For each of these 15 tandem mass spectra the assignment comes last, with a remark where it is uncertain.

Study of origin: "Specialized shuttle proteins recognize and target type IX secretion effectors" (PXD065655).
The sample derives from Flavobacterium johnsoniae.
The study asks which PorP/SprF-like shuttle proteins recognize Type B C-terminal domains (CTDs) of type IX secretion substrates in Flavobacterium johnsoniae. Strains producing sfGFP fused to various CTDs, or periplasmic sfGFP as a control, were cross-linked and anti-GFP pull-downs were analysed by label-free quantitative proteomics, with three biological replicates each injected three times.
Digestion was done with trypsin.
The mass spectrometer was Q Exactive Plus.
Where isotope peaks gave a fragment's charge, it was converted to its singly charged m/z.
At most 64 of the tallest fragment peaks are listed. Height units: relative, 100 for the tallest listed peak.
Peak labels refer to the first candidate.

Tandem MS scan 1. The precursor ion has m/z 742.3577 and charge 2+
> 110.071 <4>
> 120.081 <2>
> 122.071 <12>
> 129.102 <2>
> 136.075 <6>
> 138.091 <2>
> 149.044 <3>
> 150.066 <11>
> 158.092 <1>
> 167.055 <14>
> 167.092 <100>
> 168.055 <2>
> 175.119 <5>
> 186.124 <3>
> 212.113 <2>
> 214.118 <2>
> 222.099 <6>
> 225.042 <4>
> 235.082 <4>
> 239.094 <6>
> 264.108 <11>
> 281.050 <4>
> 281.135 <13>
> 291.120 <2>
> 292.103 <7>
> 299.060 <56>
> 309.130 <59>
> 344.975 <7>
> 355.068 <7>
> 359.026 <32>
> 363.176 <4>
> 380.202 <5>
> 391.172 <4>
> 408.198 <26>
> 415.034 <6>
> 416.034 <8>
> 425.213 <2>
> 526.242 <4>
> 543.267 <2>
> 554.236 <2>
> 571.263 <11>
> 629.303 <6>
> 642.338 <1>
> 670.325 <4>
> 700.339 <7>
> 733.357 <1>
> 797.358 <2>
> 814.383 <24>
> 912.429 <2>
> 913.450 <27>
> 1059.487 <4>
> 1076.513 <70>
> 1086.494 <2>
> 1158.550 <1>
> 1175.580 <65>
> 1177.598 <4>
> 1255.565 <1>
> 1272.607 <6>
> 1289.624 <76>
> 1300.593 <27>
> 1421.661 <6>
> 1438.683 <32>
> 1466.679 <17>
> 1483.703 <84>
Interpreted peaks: y1 = 175.119 | y3 = 425.213 | y5 = 629.303 | y6 = 700.339 | y7 = 814.383 | y8 = 913.450 | y9 = 1076.513 | y10 = 1175.580 | y11 = 1289.624 | b2 = 309.130 | b3 = 408.198 | b4 = 571.263 | b5 = 670.325 | b8 = 912.429 | y1-NH3 = 158.092 | y7-NH3 = 797.358 | y10-NH3 = 1158.550 | y11-NH3 = 1272.607 | b2-H2O = 291.120 | b2-NH3 = 292.103 | b3-NH3 = 391.172 | b4-NH3 = 554.236 | a1 = 167.092 | a2 = 281.135 | a3 = 380.202 | a4 = 543.267 | a5 = 642.338 | precursor-H2O²⁺ = 733.357 | precursor = 1483.703 | internal NV-CO = 186.124 | internal NV = 214.118 | imm(H) = 110.071 | imm(F) = 120.081 | imm(Y) = 136.075
Top hit: H[+57.0215]NVYVNAGFYSR
Estimated confidence: 75%
Also possible: [+57.0215]-HNVYVNAGFYSR (15%)
Protein: TonB-dependent Receptor Plug Domain (SAMN05444388_10978, A0A1M5S0F2)
Protein's organism: Flavobacterium johnsoniae

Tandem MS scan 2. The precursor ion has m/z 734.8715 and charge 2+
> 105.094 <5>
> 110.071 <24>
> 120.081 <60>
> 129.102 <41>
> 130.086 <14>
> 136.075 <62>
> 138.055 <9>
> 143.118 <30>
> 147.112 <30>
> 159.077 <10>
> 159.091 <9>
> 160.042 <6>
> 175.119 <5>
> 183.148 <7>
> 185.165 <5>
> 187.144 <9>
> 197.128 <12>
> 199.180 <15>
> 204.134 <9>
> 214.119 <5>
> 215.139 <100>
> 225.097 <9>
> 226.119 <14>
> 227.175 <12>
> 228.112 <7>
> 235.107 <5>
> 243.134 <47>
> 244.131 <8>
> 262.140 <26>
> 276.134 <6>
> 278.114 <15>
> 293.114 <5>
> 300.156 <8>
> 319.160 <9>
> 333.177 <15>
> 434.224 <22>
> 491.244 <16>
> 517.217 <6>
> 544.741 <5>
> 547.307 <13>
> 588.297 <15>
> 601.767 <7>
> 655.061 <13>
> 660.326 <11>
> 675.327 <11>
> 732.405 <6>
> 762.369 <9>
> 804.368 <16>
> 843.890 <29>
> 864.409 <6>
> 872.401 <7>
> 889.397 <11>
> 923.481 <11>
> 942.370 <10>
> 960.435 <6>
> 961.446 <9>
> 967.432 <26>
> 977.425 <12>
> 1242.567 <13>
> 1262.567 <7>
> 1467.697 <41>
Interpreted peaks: y1 = 147.112 | y2 = 204.134 | y4 = 491.244 | y5 = 588.297 | y6 = 675.327 | y7 = 804.368 | y8 = 967.432 | y10 = 1242.567 | b2 = 227.175 | y1-H2O = 129.102 | y1-NH3 = 130.086 | b7-NH3 = 864.409 | a2 = 199.180 | imm(F) = 120.081 | imm(Y) = 136.075
Top hit: LLFQYESPE[+57.0215]TGK
Estimated confidence: 70%

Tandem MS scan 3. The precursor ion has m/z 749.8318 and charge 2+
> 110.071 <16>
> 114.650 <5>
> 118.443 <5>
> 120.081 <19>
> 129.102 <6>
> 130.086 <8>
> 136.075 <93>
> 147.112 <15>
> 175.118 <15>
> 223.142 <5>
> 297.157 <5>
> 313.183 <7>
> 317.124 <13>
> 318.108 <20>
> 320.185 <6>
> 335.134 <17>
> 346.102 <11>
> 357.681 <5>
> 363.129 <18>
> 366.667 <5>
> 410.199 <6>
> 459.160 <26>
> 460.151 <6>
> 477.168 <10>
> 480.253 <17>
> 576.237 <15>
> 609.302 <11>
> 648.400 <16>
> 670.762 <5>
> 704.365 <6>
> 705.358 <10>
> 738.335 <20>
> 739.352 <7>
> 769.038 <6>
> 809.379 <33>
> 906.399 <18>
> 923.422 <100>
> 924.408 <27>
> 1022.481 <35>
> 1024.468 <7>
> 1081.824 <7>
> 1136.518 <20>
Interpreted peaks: y1 = 175.118 | y4 = 480.253 | y5 = 609.302 | y6 = 738.335 | y7 = 809.379 | y8 = 923.422 | y9 = 1022.481 | y10 = 1136.518 | b3 = 363.129 | b4 = 477.168 | b5 = 576.237 | y8-NH3 = 906.399 | b3-NH3 = 346.102 | b4-H2O = 459.160 | b4-NH3 = 460.151 | a3 = 335.134 | imm(F) = 120.081 | imm(Y) = 136.075
Top hit: [+27.9949]-NGYNVNAEESAFR
Estimated confidence: 80%

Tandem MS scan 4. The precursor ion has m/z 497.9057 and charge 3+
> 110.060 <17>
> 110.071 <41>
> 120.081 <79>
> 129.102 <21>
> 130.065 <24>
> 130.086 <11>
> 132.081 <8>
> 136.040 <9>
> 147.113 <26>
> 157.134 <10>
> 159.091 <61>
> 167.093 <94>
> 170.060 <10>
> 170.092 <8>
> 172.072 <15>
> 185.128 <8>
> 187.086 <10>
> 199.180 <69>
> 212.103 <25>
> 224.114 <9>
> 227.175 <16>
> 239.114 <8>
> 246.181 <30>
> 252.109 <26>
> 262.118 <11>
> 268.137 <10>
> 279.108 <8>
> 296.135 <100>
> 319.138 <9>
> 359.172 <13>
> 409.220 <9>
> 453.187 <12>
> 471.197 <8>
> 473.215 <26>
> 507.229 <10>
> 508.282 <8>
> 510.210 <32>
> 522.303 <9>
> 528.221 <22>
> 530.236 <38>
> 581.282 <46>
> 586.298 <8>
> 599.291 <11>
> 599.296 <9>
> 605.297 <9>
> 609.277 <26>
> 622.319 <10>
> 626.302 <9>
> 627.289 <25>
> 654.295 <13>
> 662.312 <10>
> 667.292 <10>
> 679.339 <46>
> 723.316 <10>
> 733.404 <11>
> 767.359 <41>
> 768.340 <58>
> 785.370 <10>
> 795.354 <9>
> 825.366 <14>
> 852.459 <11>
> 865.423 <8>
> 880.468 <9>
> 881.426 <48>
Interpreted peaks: y1 = 147.113 | y2 = 246.181 | y4 = 508.282 | y5 = 622.319 | y6 = 679.339 | y7 = 865.423 | b3 = 471.197 | b4 = 528.221 | b5 = 627.289 | y1-H2O = 129.102 | y1-NH3 = 130.086 | y5-NH3 = 605.297 | y6-NH3 = 662.312 | y10-H2O²⁺ = 599.296 | b3-H2O = 453.187 | b4-H2O = 510.210 | b5-H2O = 609.277 | b6-H2O = 795.354 | a5 = 599.291 | internal GNF = 319.138 | imm(H) = 110.071 | imm(F) = 120.081 | imm(W) = 159.091
Top hit: EFH[+57.0215]GVWGNFDVK
Estimated confidence: 35%
Also possible: E[+57.0215]FHGVWGNFDVK (25%); [+57.0215]-EFHGVWGNFDVK (15%)

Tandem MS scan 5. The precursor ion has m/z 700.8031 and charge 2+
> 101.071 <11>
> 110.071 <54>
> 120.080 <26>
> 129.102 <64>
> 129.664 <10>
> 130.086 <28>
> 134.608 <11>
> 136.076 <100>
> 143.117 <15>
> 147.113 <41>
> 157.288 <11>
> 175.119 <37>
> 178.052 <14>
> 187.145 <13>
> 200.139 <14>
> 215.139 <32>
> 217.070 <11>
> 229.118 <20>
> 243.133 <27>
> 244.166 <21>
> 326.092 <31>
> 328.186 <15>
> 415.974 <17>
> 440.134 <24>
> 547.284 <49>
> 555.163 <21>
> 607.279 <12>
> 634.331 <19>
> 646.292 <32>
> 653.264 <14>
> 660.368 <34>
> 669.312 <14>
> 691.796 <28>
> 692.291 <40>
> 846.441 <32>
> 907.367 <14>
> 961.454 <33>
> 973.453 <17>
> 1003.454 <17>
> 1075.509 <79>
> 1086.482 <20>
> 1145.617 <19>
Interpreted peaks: y1 = 175.119 | y5 = 547.284 | y6 = 660.368 | y7 = 846.441 | y9 = 1075.509 | b2 = 326.092 | b3 = 440.134 | b4 = 555.163 | precursor-H2O²⁺ = 691.796 | precursor-NH3²⁺ = 692.291 | imm(H) = 110.071
Top hit: [+27.9949]-C[+57.0215]HNDWLGESVR
Estimated confidence: 80%

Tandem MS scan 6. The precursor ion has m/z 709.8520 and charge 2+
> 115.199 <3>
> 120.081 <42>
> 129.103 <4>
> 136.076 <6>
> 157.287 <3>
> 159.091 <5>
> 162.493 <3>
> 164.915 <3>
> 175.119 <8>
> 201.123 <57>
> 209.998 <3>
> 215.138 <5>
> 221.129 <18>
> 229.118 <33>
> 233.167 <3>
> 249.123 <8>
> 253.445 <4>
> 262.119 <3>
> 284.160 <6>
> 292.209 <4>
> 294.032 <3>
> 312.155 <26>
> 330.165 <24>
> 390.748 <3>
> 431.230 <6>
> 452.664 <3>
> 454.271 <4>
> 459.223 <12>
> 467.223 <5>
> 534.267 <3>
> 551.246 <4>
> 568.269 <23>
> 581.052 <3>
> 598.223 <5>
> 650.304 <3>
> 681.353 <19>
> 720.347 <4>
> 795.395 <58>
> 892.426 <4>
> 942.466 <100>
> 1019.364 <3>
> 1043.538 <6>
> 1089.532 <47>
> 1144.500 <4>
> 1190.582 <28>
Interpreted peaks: y1 = 175.119 | y3 = 467.223 | y4 = 568.269 | y5 = 681.353 | y6 = 795.395 | y7 = 942.466 | y8 = 1089.532 | y9 = 1190.582 | b2 = 229.118 | b3 = 330.165 | y4-NH3 = 551.246 | b3-H2O = 312.155 | b4-H2O = 459.223 | a2 = 201.123 | internal LT = 215.138 | internal TF-CO = 221.129 | internal TF = 249.123 | internal FN = 262.119 | imm(F) = 120.081 | imm(Y) = 136.076
Top hit: DLTFFNLTYT[+27.9949]R
Estimated confidence: 85%
Modified residues: formylation on T10
Molecular formula: C66H95N15O20
Calculated mass: 1417.6878 Da
Error: +1.2 ppm
Bond coverage: 8 of 10
Stretches of unproven order: D1-L2, Y9-T10

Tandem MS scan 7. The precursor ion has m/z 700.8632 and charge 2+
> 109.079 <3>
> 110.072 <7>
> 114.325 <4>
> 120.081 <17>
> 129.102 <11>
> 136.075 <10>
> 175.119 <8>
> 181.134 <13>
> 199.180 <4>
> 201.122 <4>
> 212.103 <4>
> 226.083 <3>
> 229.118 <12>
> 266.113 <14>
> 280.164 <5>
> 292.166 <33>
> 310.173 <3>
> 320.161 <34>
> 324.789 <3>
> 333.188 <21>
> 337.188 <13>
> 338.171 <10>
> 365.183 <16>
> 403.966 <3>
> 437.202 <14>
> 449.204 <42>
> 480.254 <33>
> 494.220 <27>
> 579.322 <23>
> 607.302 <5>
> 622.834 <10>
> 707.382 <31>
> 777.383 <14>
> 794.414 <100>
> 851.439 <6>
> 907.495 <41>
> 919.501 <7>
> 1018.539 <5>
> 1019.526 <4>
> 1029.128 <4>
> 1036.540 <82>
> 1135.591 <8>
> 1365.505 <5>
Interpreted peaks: no assignments
Top hit: unidentified

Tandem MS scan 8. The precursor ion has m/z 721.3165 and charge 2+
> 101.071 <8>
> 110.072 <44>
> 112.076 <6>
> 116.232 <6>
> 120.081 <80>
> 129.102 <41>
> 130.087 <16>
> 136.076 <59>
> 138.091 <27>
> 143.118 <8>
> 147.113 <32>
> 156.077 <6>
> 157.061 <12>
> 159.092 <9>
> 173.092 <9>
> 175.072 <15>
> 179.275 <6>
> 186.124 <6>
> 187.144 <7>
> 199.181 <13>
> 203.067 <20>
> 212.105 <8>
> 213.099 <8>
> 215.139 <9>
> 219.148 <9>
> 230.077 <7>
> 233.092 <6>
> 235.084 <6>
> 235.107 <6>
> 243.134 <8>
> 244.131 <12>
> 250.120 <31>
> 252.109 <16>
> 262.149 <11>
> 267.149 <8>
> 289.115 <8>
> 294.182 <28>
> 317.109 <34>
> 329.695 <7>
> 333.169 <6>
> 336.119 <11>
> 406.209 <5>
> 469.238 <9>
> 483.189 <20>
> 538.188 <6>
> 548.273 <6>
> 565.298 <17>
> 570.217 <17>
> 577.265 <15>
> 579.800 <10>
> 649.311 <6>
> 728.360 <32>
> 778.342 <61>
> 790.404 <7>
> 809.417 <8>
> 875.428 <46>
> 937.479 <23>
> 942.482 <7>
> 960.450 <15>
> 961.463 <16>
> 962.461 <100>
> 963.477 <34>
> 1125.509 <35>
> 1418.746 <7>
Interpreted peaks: y1 = 147.113 | y2 = 294.182 | y4 = 565.298 | y5 = 728.360 | y6 = 875.428 | y7 = 962.461 | b2 = 203.067 | b3 = 317.109 | y1-H2O = 129.102 | y1-NH3 = 130.087 | y4-NH3 = 548.273 | a2 = 175.072 | a3 = 289.115 | internal DN = 230.077 | internal SF = 235.107 | internal YD[+57.0215] = 336.119 | internal FYD[+57.0215] = 483.189 | internal SFYD[+57.0215] = 570.217 | imm(F) = 120.081 | imm(Y) = 136.076
Top hit: SDNYSFYD[+57.0215]VFK
Estimated confidence: 75%

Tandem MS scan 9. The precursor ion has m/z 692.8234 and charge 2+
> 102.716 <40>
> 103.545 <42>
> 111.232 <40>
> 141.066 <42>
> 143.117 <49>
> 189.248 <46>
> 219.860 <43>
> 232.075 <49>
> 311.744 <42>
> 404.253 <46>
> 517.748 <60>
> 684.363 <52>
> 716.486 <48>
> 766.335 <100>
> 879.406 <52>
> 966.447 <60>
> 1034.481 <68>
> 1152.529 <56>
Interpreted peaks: y6 = 766.335 | y7 = 879.406 | y8 = 966.447 | a2 = 143.117
Top hit: IGM[+15.9949]TSIFDE[+57.0215]NGK
Estimated confidence: 20%
Also possible: IGM[+15.9949]TSIFD[+57.0215]ENGK (20%)

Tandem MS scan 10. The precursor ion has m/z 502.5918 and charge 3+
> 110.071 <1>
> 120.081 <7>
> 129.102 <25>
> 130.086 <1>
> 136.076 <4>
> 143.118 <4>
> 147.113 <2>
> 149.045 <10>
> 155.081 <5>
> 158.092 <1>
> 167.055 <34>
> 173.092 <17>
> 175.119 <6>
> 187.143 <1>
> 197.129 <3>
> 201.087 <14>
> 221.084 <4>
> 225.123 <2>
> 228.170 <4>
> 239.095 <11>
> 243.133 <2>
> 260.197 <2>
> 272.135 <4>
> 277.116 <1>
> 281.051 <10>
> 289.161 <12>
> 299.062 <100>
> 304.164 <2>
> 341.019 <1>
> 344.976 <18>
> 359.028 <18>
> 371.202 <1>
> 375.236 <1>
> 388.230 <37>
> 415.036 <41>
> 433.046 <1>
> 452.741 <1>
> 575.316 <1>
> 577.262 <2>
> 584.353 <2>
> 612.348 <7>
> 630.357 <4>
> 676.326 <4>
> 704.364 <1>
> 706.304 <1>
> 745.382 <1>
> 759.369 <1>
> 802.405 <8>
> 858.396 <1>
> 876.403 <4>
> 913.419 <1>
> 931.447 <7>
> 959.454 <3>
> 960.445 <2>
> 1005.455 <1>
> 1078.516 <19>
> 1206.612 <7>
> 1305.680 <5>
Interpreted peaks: y1 = 175.119 | y2 = 289.161 | y3 = 388.230 | y5 = 630.357 | y6 = 745.382 | y7 = 802.405 | y8 = 931.447 | y9 = 1078.516 | y10 = 1206.612 | y11 = 1305.680 | b2 = 201.087 | b5 = 575.316 | b6 = 704.364 | b8 = 876.403 | b9 = 1005.455 | y1-NH3 = 158.092 | y2-NH3 = 272.135 | y3-NH3 = 371.202 | y5-H2O = 612.348 | b8-H2O = 858.396 | a2 = 173.092 | internal VKF = 375.236 | imm(F) = 120.081
Top hit: AEVKFEGDT[+27.9949]LVNR
Estimated confidence: 90%
Modified residues: formylation on T9
Molecular formula: C65H104N18O23
Calculated mass: 1504.7522 Da
Error: +0.9 ppm
Bond coverage: 11 of 12
Protein: Green fluorescent protein (GFP, P42212)
Protein's organism: Aequorea victoria
Stretches of unproven order: A1-E2

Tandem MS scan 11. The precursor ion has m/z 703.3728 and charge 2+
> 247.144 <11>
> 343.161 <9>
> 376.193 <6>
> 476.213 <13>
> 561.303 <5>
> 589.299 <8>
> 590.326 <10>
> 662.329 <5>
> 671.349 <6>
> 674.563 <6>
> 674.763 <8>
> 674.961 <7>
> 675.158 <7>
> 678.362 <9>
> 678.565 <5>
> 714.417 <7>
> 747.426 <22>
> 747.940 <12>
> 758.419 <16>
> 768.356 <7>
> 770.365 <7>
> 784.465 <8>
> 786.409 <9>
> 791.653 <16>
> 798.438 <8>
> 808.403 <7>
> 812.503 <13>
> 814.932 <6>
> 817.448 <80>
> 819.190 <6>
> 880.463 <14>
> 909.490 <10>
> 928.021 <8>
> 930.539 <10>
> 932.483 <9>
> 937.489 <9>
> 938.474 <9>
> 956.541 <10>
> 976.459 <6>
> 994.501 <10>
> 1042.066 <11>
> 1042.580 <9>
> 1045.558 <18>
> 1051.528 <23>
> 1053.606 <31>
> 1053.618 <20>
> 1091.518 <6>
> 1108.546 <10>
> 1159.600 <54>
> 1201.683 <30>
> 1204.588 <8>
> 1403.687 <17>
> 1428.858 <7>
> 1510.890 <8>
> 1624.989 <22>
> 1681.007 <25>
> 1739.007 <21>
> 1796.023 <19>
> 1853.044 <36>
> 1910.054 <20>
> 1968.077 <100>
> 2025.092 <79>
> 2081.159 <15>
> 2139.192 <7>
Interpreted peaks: y7 = 817.448 | y8 = 930.539 | y9 = 1045.558 | y10 = 1159.600 | b2 = 247.144 | b4 = 476.213 | b5 = 589.299 | b7-NH3 = 770.365 | a5 = 561.303
Top hit: FVNDLPTVMIEK
Estimated confidence: 80%

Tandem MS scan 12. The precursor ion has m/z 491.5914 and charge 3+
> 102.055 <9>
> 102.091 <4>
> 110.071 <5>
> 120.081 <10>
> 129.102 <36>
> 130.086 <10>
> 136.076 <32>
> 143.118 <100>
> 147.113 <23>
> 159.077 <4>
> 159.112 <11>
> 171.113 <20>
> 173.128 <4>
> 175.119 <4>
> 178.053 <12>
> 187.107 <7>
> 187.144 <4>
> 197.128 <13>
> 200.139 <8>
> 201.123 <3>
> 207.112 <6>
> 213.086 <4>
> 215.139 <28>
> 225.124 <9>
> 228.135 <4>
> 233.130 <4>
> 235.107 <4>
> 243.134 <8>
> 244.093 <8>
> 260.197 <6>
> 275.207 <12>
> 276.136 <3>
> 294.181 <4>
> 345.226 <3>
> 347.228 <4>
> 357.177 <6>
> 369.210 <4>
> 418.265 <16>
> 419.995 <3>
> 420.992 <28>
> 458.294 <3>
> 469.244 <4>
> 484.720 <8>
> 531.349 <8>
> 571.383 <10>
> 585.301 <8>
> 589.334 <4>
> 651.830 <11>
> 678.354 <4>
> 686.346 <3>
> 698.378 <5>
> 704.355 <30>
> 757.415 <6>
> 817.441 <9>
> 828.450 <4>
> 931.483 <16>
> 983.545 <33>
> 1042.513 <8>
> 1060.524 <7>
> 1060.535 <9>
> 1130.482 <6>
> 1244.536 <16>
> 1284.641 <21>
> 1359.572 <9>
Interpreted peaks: y1 = 147.113 | y2 = 275.207 | y5 = 589.334 | y6 = 704.355 | y7 = 817.441 | y8 = 931.483 | y9 = 1060.524 | y11²⁺ = 651.830 | b2 = 171.113 | y1-H2O = 129.102 | y1-NH3 = 130.086 | y6-H2O = 686.346 | y9-H2O = 1042.513 | y11-H2O = 1284.641 | a2 = 143.118 | internal LEN = 357.177 | imm(E) = 102.055
Top hit: GIELENIDAAD[+57.0215]KK
Estimated confidence: 70%

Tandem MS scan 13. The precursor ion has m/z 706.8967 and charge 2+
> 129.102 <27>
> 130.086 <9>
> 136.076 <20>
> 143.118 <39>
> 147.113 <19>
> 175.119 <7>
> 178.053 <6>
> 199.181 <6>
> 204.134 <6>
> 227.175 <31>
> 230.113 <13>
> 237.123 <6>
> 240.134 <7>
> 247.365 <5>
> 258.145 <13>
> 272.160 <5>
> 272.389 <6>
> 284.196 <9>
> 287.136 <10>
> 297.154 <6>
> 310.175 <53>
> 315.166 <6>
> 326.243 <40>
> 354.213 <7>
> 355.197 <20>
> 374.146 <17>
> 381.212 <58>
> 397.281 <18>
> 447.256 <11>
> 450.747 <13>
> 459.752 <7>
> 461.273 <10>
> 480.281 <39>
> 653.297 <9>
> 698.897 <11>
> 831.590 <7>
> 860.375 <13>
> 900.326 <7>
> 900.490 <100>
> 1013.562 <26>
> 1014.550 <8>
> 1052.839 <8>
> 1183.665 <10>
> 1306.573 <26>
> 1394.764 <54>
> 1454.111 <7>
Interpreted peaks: y1 = 147.113 | y7 = 900.490 | y7²⁺ = 450.747 | y8 = 1013.562 | y10 = 1183.665 | b2 = 230.113 | b3 = 287.136 | y1-H2O = 129.102 | y1-NH3 = 130.086 | internal TGI = 272.160 | internal GIL = 284.196
Top hit: QTGILPNSE[+57.0215]LRK
Estimated confidence: 35%

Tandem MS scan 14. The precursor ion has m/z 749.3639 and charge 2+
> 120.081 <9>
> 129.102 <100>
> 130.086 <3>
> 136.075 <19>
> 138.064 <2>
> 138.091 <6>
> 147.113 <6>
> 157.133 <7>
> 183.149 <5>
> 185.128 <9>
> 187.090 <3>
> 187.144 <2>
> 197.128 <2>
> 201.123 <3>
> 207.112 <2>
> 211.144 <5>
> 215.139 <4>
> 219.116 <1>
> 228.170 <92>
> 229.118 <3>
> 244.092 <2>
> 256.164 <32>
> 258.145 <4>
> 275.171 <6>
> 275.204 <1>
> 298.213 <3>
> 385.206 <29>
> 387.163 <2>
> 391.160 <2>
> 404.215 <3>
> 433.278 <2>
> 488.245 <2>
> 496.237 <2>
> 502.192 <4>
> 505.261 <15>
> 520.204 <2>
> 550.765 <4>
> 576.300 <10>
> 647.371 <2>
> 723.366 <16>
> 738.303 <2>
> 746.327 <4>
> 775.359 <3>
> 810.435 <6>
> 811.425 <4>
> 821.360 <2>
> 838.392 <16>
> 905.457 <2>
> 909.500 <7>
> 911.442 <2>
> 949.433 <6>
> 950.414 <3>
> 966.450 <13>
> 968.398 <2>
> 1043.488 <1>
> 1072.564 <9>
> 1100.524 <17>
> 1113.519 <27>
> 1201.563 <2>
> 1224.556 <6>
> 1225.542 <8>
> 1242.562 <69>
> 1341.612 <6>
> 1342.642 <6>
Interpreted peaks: y1 = 147.113 | y2 = 275.171 | y3 = 404.215 | y4 = 505.261 | y5 = 576.300 | y6 = 723.366 | y7 = 838.392 | y8 = 966.450 | y9 = 1113.519 | y10 = 1242.562 | b2 = 256.164 | b3 = 385.206 | b6 = 775.359 | y1-NH3 = 130.086 | y2-NH3 = 258.145 | y7-NH3 = 821.360 | y8-NH3 = 949.433 | y10-H2O = 1224.556 | y10-NH3 = 1225.542 | a1 = 129.102 | a2 = 228.170 | internal VE-CO = 201.123 | internal VE = 229.118 | internal QD = 244.092 | internal FQD = 391.160 | internal EFQD = 520.204 | imm(F) = 120.081
Top hit: [+57.0215]-VVEFQDFATEQK
Estimated confidence: 60%

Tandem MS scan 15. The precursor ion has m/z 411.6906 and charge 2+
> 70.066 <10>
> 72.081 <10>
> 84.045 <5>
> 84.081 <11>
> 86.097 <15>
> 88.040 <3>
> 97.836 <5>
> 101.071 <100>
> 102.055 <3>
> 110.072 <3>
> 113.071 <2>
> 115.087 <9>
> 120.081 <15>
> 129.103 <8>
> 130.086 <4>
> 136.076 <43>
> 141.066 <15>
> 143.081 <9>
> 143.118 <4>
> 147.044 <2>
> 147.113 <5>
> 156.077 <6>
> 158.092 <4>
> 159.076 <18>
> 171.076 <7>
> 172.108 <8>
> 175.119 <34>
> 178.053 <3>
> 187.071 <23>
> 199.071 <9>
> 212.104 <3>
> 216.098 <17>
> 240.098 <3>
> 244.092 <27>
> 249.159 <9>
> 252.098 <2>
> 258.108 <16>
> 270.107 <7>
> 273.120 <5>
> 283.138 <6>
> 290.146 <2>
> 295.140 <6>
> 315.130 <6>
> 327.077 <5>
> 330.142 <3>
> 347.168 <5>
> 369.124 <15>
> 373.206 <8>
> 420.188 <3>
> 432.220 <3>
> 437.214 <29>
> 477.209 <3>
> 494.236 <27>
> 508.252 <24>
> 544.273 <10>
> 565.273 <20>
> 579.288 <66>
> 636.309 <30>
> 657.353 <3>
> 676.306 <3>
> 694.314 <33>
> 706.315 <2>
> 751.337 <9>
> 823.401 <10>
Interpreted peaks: y1 = 175.119 | y2 = 290.146 | y3 = 437.214 | y4 = 508.252 | y5 = 579.288 | y6 = 694.314 | b2 = 244.092 | b3 = 315.130 | y1-NH3 = 158.092 | y2-NH3 = 273.120 | y3-NH3 = 420.188 | y6-H2O = 676.306 | a1 = 101.071 | a2 = 216.098 | internal AA-CO = 115.087 | internal AA = 143.081 | internal DA-CO = 159.076 | internal DA = 187.071 | internal DAA = 258.108 | imm(D) = 88.040 | imm(F) = 120.081
Top hit: [+57.0215]-ADAAFDR
Estimated confidence: 40%
Also possible: ADAAFD[+57.0215]R (20%); AD[+57.0215]AAFDR (10%)